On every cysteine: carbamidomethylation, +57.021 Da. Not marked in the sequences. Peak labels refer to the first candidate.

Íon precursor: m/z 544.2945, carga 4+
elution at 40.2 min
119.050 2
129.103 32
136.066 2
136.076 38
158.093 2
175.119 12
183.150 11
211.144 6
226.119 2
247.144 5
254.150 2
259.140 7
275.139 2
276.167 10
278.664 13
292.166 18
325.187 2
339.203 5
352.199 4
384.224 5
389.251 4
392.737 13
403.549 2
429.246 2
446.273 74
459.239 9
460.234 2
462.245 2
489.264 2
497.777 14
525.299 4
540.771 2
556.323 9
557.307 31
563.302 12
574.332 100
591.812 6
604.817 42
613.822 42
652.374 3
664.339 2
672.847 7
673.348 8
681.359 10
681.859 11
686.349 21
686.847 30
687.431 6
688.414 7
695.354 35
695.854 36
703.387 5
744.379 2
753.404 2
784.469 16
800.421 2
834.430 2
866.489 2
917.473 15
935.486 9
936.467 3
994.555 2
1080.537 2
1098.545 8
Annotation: 175.119: y1 | 276.167: y2 | 389.251: y3 | 446.273: y4 | 574.332: y5 | 784.469: y7 | 392.737: y7^2+ | 292.166: b2 | 259.140: b4^2+ | 753.404: b6 | 866.489: b7 | 994.555: b8 | 497.777: b8^2+ | 563.302: b9^2+ | 613.822: b10^2+ | 695.354: b11^2+ | 800.421: b13^2+ | 158.093: y1-NH3 | 429.246: y4-NH3 | 556.323: y5-H2O | 557.307: y5-NH3 | 278.664: y5-H2O^2+ | 384.224: y7-NH3^2+ | 275.139: b2-NH3 | 489.264: b8-NH3^2+ | 604.817: b10-H2O^2+ | 686.349: b11-H2O^2+ | 686.847: b11-NH3^2+ | 183.150: internal PL-CO | 211.144: internal PL | 226.119: internal PQ | 325.187: internal PQV | 339.203: internal PLQ | 462.245: internal PQVH | 703.387: internal PQVHIQ | 136.076: Imm-Y | 695.854: b11^2+ isotope
Ranking:
* YKPQVHIQMTYPLQGLTR via the M+1 peak | 90%
Elemental formula: C99H157N27O26S | Calculated mass: 2172.1514 Da | Share of listed intensity explained: 79% | Bonds covered: 13 of 17 | Neutral mass: 2173.149 Da (M+1 peak) | Residues the ladder does not order: Y1-K2, P3-Q4, V5-H6, P12-L13

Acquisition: Species of origin: Homo sapiens. Precursors were fragmented using HCD.